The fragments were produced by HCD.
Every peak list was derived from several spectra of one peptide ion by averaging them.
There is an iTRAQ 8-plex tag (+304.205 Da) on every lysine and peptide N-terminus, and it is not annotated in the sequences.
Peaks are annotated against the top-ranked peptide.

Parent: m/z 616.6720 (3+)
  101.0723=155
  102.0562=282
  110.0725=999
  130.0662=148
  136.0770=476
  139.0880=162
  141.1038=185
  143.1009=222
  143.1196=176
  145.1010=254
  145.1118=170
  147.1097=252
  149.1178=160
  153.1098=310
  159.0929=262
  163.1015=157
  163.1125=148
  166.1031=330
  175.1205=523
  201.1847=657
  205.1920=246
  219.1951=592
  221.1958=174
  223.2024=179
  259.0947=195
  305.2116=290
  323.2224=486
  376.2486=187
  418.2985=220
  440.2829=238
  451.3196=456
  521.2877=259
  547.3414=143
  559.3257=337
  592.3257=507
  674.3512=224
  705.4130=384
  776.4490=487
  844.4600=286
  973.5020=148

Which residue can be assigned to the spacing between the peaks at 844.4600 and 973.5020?
The residue mass of glutamate (E) is 129.0426, which matches the gap of 129.0420.

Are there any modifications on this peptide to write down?
No reportable modification.

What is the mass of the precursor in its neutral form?
1846.994 Da, obtained as 3 × (m/z − 1.00728).

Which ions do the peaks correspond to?
102.0562 (immonium E), 175.1205 (y1), 305.2116 (tag ion), 521.2877 (b2), 559.3257 (y5), 592.3257 (b3), 674.3512 (y6), 705.4130 (b4), 776.4490 (b5), 844.4600 (y8), 973.5020 (y9)

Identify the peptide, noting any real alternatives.
TDALAVEGLDAAIER
Probability correct: 0.99
Runners-up: nothing close

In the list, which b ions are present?
b2, b3, b4 and b5.